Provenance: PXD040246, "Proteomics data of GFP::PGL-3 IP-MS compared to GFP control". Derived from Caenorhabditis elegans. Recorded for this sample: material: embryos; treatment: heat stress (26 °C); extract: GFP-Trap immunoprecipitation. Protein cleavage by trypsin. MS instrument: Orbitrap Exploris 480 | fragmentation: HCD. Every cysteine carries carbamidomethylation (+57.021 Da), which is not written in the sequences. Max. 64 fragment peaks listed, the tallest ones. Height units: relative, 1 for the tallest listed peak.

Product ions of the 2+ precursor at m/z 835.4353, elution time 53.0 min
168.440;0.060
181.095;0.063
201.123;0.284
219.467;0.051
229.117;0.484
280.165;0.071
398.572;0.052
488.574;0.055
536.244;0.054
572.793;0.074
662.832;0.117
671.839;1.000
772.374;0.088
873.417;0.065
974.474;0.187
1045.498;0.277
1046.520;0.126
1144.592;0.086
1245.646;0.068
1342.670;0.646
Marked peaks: 536.244 y4, 772.374 y6, 873.417 y7, 974.474 y8, 1045.498 y9, 1144.592 y10, 572.793 y10++, 1245.646 y11, 1342.670 y12, 671.839 y12++, 229.117 b2, 662.832 y12-H2O++, 201.123 a2
Best candidate: DIVPTVATTHVTEMR 99%
Modified residues: none
Formula: C71H120N20O24S
Theoretical neutral mass: 1668.8505 Da
Bonds covered: 9 of 14
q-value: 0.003
Precursor neutral mass: 1668.856 Da
Specificity: one end was not made by the enzyme
Residues whose order the peaks leave open: D1-I2, H10-V11, T12-R15